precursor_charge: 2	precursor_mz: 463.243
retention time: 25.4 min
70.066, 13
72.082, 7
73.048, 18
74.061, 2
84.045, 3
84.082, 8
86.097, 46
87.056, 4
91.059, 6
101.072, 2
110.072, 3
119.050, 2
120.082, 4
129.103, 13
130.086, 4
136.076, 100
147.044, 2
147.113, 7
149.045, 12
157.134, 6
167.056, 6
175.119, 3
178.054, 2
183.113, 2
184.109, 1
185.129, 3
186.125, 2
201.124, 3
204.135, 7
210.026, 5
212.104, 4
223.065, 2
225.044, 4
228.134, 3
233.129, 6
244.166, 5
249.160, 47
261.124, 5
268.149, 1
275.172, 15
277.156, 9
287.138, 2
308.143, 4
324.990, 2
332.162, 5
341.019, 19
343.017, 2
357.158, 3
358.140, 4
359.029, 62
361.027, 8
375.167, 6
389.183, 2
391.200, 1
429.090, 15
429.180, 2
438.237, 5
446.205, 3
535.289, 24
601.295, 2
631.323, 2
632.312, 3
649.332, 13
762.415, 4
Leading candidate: YLNPYAGK
P(correct): 0.99
Modifications: none; Formula: C44H64N10O12; Calculated monoisotopic mass: 924.4705 Da; Cleavages seen: 7 of 7; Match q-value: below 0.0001; Order not shown by the fragments: none
Ion assignments: 70.07 imm P, 84.08 imm K-NH3, 86.10 imm L/I, 87.06 imm N, 129.10 y1-H2O, 130.09 y1-NH3, 136.08 imm Y, 147.11 y1, 184.11 int(NP-CO), 186.13 y2-H2O, 204.14 y2, 212.10 int(NP), 228.13 int(LN), 233.13 int(PY-CO), 249.16 a2, 261.12 int(PY), 268.15 y5 2+, 275.17 y3, 277.16 b2, 332.16 int(PYA), 375.17 int(NPY), 389.18 int(PYAG), 391.20 b3, 438.24 y4, 446.21 int(NPYA), 535.29 y5, 632.31 y6-NH3, 649.33 y6, 762.42 y7

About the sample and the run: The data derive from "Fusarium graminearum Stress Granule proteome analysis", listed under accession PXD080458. The specimen is from Fusarium graminearum. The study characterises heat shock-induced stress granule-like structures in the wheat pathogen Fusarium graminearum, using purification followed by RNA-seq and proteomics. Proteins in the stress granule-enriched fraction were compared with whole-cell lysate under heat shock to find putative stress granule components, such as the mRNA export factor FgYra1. Sample conditions: extract: stress granule-enriched fraction. Enzyme used for proteolysis: trypsin. These spectra were measured on Q Exactive.